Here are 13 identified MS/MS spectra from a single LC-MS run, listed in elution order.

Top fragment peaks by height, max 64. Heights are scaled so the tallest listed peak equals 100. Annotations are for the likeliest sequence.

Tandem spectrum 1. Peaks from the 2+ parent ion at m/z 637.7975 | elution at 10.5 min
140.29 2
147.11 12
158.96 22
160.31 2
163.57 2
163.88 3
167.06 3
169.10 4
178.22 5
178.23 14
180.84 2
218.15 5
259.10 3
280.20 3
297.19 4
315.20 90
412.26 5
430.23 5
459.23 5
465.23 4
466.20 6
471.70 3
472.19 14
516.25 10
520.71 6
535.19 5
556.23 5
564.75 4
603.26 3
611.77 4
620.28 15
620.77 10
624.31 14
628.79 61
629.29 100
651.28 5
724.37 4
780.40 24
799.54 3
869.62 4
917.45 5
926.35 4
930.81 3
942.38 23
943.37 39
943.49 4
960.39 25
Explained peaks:
147.11  y_1
218.15  y_2
315.20  y_3
430.23  y_4
624.31  y_6
780.40  y_8
917.45  y_9
459.23  y_9^2
516.25  y_10^2
651.28  b_6
960.39  b_9
564.75  b_11^2
297.19  y_3-H2O
535.19  b_5-NH3
942.38  b_9-H2O
943.37  b_9-NH3
471.70  b_9-H2O^2
472.19  b_9-NH3^2
520.71  b_10-NH3^2
556.23  b_11-NH3^2
628.79  precursor-H2O^2
629.29  precursor-NH3^2
169.10  int. PA
Proposed sequence: QDNHGVGHDPAK (prob. 99%)
Modified residues: none; Elemental formula: C52H79N19O19

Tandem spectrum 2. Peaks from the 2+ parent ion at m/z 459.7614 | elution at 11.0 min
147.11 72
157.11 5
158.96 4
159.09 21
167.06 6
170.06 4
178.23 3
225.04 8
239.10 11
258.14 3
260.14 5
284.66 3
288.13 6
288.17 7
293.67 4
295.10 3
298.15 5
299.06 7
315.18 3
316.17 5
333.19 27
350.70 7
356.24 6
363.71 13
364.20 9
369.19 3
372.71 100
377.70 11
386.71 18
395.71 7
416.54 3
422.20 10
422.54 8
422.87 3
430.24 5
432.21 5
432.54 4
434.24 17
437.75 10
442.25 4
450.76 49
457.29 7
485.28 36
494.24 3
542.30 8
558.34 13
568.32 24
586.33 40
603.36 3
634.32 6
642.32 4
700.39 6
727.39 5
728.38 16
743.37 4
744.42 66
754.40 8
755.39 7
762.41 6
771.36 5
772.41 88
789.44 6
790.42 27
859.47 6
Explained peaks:
147.11  y_1
333.19  y_2
434.24  y_3
634.32  y_5
762.41  y_6
356.24  b_3
485.28  b_4
586.33  b_5
293.67  b_5^2
772.41  b_6
386.71  b_6^2
315.18  y_2-H2O
316.17  y_2-NH3
568.32  b_5-H2O
284.66  b_5-H2O^2
754.40  b_6-H2O
755.39  b_6-NH3
377.70  b_6-H2O^2
457.29  a_4
558.34  a_5
744.42  a_6
450.76  precursor-H2O^2
260.14  int. TW-CO
288.13  int. TW
159.09  Imm-W
Proposed sequence: RKAETWK (prob. 99%)
Modified residues: none; Elemental formula: C41H67N13O11

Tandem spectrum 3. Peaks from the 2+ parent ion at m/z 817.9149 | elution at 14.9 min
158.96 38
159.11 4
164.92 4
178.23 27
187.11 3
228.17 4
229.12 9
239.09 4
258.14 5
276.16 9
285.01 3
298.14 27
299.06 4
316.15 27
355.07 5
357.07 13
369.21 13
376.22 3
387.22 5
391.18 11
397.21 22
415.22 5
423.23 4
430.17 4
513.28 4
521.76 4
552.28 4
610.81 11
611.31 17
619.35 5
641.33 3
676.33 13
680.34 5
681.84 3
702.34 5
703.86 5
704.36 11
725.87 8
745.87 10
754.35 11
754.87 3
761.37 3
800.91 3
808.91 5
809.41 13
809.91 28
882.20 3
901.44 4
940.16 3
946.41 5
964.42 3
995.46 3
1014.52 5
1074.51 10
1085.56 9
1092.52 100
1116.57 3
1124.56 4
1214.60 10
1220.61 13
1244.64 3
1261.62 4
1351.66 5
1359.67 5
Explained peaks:
276.16  y_2
391.18  y_3
995.46  y_9
1092.52  y_10
1220.61  y_11
610.81  y_11^2
703.86  y_13^2
761.37  y_14^2
229.12  b_2
316.15  b_3
415.22  b_4
1244.64  b_12
1359.67  b_13
680.34  b_13^2
258.14  y_2-H2O
1074.51  y_10-H2O
298.14  b_3-H2O
397.21  b_4-H2O
387.22  a_4
808.91  precursor-H2O^2
809.41  precursor-NH3^2
159.11  int. SV-CO
187.11  int. SV
228.17  int. VK
611.31  y_11^2 iso1
Proposed sequence: IDSVKPSSSSQKDEK (prob. 99%)
Modified residues: none; Elemental formula: C67H115N19O28

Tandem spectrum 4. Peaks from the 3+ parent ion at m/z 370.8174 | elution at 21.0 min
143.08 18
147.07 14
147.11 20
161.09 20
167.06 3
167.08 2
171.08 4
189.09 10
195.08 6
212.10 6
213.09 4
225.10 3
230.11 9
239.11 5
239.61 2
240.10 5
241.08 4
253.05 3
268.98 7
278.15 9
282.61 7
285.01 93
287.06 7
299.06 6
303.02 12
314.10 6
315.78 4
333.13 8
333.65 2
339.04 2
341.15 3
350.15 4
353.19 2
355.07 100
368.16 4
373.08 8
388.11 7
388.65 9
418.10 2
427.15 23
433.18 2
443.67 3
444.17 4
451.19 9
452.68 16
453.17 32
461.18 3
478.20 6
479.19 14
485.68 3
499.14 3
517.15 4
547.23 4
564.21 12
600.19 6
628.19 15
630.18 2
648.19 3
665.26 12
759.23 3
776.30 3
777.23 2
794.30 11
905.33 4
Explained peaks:
147.11  y_1
278.15  y_2
427.15  y_3
564.21  y_4
282.61  y_4^2
665.26  y_5
333.13  y_5^2
794.30  y_6
189.09  b_2
776.30  y_6-H2O
388.65  y_6-H2O^2
905.33  y_7-NH3
452.68  y_7-H2O^2
453.17  y_7-NH3^2
171.08  b_2-H2O
333.65  b_6-H2O^2
161.09  a_2
350.15  int. ETH-H2O
368.16  int. ETH
388.11  int. THC(+45.99)
418.10  int. HC(+45.99)M
517.15  int. ETHC(+45.99)
Proposed sequence: STQETHC(+45.99)MK (prob. 99%)
Modified residues: methylthio (MMTS) blocking on C7; Elemental formula: C42H71N13O16S3

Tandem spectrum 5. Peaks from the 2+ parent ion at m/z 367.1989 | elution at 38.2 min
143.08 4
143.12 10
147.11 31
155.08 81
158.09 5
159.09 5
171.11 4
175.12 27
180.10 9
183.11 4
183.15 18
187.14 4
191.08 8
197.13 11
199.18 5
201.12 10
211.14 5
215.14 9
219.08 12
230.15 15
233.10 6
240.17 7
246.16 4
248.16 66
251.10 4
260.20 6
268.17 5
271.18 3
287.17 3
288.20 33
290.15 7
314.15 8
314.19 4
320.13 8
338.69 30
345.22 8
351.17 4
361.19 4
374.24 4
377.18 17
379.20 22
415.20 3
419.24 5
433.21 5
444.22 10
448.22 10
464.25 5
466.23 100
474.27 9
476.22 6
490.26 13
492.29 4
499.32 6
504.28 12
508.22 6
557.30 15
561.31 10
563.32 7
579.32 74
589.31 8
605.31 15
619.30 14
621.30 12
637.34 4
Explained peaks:
147.11  y_1
248.16  y_2
379.20  y_3
466.23  y_4
579.32  y_5
338.69  y_6^2
155.08  b_2
268.17  b_3
230.15  y_2-H2O
361.19  y_3-H2O
448.22  y_4-H2O
561.31  y_5-H2O
240.17  a_3
183.11  int. IS-H2O
183.15  int. PI-CO
191.08  int. SM-CO
201.12  int. IS
211.14  int. PI
219.08  int. SM
233.10  int. MT
320.13  int. SMT
433.21  int. ISMT
Proposed sequence: GPISMTK (prob. 99%)
Modified residues: none; Elemental formula: C31H56N8O10S

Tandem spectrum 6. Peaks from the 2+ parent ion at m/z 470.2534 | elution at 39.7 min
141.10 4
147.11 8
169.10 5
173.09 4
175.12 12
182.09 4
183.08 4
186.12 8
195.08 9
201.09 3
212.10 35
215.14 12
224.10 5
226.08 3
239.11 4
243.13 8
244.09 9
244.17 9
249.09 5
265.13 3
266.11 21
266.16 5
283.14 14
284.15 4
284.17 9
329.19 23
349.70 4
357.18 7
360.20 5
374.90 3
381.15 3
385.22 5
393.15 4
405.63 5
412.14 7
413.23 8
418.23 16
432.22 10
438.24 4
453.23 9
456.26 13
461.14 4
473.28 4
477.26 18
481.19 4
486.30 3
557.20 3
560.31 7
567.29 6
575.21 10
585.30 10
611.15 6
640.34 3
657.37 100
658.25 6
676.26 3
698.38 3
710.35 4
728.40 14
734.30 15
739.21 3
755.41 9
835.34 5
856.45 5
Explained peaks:
175.12  y_1
360.20  y_3
473.28  y_4
560.31  y_5
657.37  y_6
329.19  y_6^2
728.40  y_7
413.23  y_8^2
212.10  b_2
283.14  b_3
456.26  y_4-NH3
640.34  y_6-NH3
195.08  b_2-NH3
265.13  b_3-H2O
266.11  b_3-NH3
141.10  int. PA-CO
169.10  int. PA
Proposed sequence: NPAPSLANR (prob. 99%)
Modified residues: none; Elemental formula: C39H66N14O13

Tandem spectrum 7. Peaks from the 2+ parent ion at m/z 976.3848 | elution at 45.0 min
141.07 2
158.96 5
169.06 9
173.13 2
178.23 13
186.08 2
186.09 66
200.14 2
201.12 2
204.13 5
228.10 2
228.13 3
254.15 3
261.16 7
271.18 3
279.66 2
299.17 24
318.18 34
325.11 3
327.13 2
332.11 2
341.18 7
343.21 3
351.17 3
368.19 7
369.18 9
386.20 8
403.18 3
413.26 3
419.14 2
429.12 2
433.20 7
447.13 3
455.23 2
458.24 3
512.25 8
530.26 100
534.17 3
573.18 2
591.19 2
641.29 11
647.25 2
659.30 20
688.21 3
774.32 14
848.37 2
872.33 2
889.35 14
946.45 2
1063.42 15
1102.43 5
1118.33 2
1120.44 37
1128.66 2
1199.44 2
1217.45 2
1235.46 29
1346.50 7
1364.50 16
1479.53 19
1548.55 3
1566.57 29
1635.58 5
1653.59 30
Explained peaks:
204.13  y_2
261.16  y_3
318.18  y_4
433.20  y_5
530.26  y_6
659.30  y_7
774.32  y_8
1120.44  y_12
1235.46  y_13
1364.50  y_14
1479.53  y_15
1566.57  y_16
1653.59  y_17
186.09  b_2
299.17  b_3
386.20  b_4
889.35  b_9
1063.42  b_11
512.25  y_6-H2O
641.29  y_7-H2O
1102.43  y_12-H2O
1217.45  y_13-H2O
1346.50  y_14-H2O
1548.55  y_16-H2O
1635.58  y_17-H2O
169.06  b_2-NH3
368.19  b_4-H2O
369.18  b_4-NH3
455.23  b_5-H2O
872.33  b_9-NH3
271.18  a_3
173.13  int. LS-CO
200.14  int. NL-CO
201.12  int. LS
228.13  int. NL
327.13  int. PDGG
332.11  int. SDE
403.18  int. LSSD
419.14  int. SSDE
447.13  int. SDED
Proposed sequence: ANLSSDEDGSSDDEPDGGGK (prob. 99%)
Modified residues: none; Elemental formula: C74H114N22O40

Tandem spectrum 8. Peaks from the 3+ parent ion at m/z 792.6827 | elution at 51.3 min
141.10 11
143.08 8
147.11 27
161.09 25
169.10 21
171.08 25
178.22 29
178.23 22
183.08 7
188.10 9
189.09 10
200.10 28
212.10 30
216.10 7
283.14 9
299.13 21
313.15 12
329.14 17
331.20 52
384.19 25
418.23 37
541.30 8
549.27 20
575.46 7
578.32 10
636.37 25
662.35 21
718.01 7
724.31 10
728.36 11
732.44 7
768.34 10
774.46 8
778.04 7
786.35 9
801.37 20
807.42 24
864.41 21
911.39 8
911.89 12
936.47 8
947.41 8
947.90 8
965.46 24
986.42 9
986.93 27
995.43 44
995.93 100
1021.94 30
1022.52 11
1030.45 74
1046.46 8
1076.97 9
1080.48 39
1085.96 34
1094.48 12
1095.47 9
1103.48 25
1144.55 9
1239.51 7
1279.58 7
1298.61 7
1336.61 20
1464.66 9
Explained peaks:
147.11  y_1
331.20  y_3
418.23  y_4
549.27  y_5
662.35  y_6
864.41  y_8
965.46  y_9
1080.48  y_10
1279.58  y_12
1336.61  y_13
1464.66  y_14
801.37  y_15^2
986.93  y_18^2
1030.45  y_19^2
1094.48  y_20^2
189.09  b_2
1021.94  y_19-NH3^2
1085.96  y_20-NH3^2
171.08  b_2-H2O
299.13  b_3-H2O
161.09  a_2
188.10  int. QS-CO
200.10  int. AQ
216.10  int. QS
Proposed sequence: STQSENQHQGAQDTSDLMSPSK (prob. 99%)
Modified residues: none; Elemental formula: C93H150N30O41S

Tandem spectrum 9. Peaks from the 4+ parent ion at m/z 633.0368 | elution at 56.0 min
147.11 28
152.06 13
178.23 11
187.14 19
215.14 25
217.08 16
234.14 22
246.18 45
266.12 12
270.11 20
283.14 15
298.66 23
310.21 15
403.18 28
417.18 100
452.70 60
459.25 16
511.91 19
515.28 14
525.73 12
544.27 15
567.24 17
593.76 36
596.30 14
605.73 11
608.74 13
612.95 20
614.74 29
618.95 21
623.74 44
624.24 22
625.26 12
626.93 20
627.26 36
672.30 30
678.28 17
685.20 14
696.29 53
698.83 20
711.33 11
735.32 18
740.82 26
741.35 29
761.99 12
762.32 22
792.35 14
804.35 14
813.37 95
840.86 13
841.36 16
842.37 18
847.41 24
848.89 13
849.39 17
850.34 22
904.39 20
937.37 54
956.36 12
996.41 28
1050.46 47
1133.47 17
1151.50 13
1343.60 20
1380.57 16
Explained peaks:
147.11  y_1
246.18  y_2
515.28  y_5
847.41  y_9
996.41  y_10
1133.47  y_11
567.24  y_11^2
1343.60  y_13
813.37  y_16^2
848.89  y_17^2
266.12  b_2
625.26  b_5
696.29  b_6
417.18  b_7^2
904.39  b_8
452.70  b_8^2
593.76  b_11^2
698.83  b_13^2
511.91  b_14^3
761.99  b_22^3
678.28  b_6-H2O
270.11  int. PGD
283.14  int. PGQ
762.32  b_22^3 iso1
849.39  y_17^2 iso1
Proposed sequence: HQEETAHAPGQPLHC(+45.99)STGSPGDVK (prob. 99%)
Modified residues: methylthio (MMTS) blocking on C15; Elemental formula: C104H161N33O37S2
Probable co-eluting peptide: SEEAHAEDSVMDHHFR/3 at m/z 632.94, with b_2 217.08, y_3 459.25, y_4 596.30, y_5 711.33, y_6 842.37, b_9 956.36

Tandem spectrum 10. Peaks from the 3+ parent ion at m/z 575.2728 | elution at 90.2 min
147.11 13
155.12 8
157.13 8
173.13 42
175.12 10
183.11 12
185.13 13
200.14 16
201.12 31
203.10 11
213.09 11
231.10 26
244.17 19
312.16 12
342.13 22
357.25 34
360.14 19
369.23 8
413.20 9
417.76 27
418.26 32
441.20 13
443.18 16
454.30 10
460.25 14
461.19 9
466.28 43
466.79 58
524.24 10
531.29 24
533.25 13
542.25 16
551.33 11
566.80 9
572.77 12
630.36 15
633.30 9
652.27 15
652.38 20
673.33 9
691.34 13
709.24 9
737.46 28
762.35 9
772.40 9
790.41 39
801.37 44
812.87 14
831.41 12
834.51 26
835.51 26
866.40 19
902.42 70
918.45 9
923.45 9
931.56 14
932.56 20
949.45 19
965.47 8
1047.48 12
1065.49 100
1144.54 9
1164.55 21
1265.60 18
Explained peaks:
147.11  y_1
357.25  y_3
551.33  y_5
652.38  y_6
801.37  y_7
902.42  y_8
1065.49  y_9
533.25  y_9^2
1164.55  y_10
1265.60  y_11
633.30  y_11^2
762.35  y_13^2
812.87  y_14^2
201.12  b_2
1047.48  y_9-H2O
524.24  y_9-H2O^2
183.11  b_2-H2O
312.16  b_3-H2O
441.20  b_4-H2O
542.25  b_5-H2O
173.13  a_2
203.10  int. TE-CO
213.09  int. TE-H2O
231.10  int. TE
342.13  int. TEE-H2O
360.14  int. TEE
461.19  int. TEET
Proposed sequence: VTEETVYTC(+45.99)TGHPLK (prob. 99%)
Modified residues: methylthio (MMTS) blocking on C9; Elemental formula: C74H118N18O25S2
Probable co-eluting peptide: KAGPYSSVPPPSVPLPK/3 at m/z 574.33, with b_2 200.14, y_2 244.17, y_4 454.30, b_7 691.34, y_7 737.46, b_8 790.41, y_8 834.51, y_9 931.56

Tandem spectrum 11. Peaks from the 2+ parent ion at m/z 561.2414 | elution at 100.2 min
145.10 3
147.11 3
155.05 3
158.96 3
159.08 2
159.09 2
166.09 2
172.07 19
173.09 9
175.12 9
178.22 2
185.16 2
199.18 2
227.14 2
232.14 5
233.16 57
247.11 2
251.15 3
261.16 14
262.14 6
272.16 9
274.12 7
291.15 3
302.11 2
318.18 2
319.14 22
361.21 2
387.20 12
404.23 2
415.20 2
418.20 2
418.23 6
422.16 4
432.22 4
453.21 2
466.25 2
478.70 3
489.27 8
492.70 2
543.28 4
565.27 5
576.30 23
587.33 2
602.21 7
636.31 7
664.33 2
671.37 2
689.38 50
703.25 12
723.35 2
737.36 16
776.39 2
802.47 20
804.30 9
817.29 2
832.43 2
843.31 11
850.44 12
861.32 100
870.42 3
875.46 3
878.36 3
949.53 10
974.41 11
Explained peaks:
175.12  y_1
453.21  y_3
602.21  y_4
703.25  y_5
804.30  y_6
861.32  y_7
974.41  y_8
261.16  b_2
318.18  b_3
843.31  y_7-H2O
422.16  y_7-H2O^2
478.70  y_8-H2O^2
233.16  a_2
159.08  int. GT
272.16  int. LGT
Proposed sequence: FLGTTC(+45.99)YDR (prob. 99%)
Modified residues: methylthio (MMTS) blocking on C6; Elemental formula: C48H72N12O15S2
Probable co-eluting peptide: GNFILSAGVDK/2 at m/z 560.80, with y_1 147.11, b_2 172.07, y_2 262.14, b_3 319.14, y_3 361.21, y_4 418.23, b_4 432.22, y_5 489.27, y_6 576.30, y_7 689.38, y_8 802.47

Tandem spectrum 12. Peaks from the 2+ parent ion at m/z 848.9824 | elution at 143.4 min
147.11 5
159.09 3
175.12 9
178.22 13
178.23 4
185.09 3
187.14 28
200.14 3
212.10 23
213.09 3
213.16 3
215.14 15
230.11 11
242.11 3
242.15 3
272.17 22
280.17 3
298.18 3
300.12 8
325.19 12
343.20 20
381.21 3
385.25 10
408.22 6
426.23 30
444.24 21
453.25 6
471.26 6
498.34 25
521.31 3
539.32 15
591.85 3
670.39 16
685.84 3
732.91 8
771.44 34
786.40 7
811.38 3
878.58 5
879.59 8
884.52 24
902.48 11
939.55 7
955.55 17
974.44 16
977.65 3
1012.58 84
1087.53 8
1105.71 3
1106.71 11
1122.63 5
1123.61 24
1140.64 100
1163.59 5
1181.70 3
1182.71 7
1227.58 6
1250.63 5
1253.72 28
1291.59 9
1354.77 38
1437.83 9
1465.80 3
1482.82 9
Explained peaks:
175.12  y_1
272.17  y_2
385.25  y_3
498.34  y_4
670.39  y_6
771.44  y_7
884.52  y_8
955.55  y_9
1012.58  y_10
1140.64  y_11
1253.72  y_12
1354.77  y_13
1482.82  y_14
215.14  b_2
343.20  b_3
444.24  b_4
1122.63  y_11-H2O
1123.61  y_11-NH3
1465.80  y_14-NH3
732.91  y_14-H2O^2
325.19  b_3-H2O
426.23  b_4-H2O
539.32  b_5-H2O
187.14  a_2
212.10  int. QT-H2O
230.11  int. QT
242.15  int. IQ
471.26  int. QTIQ
Proposed sequence: TIQTIQGAITGDILPR (prob. 99%)
Modified residues: none; Elemental formula: C74H129N21O24

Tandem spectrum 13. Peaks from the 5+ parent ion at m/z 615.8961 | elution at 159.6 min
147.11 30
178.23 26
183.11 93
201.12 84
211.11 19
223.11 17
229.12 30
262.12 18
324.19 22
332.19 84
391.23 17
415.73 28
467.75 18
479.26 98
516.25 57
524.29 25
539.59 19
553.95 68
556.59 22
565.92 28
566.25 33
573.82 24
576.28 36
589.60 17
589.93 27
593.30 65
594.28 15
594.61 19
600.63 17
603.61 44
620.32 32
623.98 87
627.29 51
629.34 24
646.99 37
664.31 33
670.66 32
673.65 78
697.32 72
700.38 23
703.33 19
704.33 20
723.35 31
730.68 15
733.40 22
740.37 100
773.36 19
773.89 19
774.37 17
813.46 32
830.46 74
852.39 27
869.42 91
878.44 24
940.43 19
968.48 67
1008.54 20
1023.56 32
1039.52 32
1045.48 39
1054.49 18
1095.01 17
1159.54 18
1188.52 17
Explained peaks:
147.11  y_1
332.19  y_3
479.26  y_4
593.30  y_5
740.37  y_6
869.42  y_7
968.48  y_8
1039.52  y_9
1188.52  y_10
229.12  b_2
1054.49  b_18^2
703.33  b_18^3
576.28  y_5-NH3
723.35  y_6-NH3
852.39  y_7-NH3
211.11  b_2-H2O
324.19  b_3-H2O
1023.56  b_9-H2O
629.34  b_11-H2O^2
878.44  b_15-H2O^2
1045.48  b_18-H2O^2
1095.01  b_19-H2O^2
1159.54  b_20-H2O^2
201.12  a_2
262.12  int. FN
Proposed sequence: EVLADRPLFPHVLC(+45.99)HNC(+45.99)AVEFNFGQK (prob. 90%)
Modified residues: methylthio (MMTS) blocking on C14 and methylthio (MMTS) blocking on C17; Elemental formula: C137H207N37O36S4

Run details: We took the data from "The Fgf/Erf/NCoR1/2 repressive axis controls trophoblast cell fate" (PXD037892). This one is from Mus musculus. Conditions of this sample: strain: TSGFP trophoblast stem cell line; material: trophoblast stem cells; genotype: Tbl1x-3xFlag overexpression; treatment: PD0325901; dose: 3 µM; extract: anti-FLAG co-immunoprecipitation of nuclear extract, on-bead digest; method: Orbitrap Fusion Lumos. Digest: trypsin. For these spectra the fragmentation method was HCD.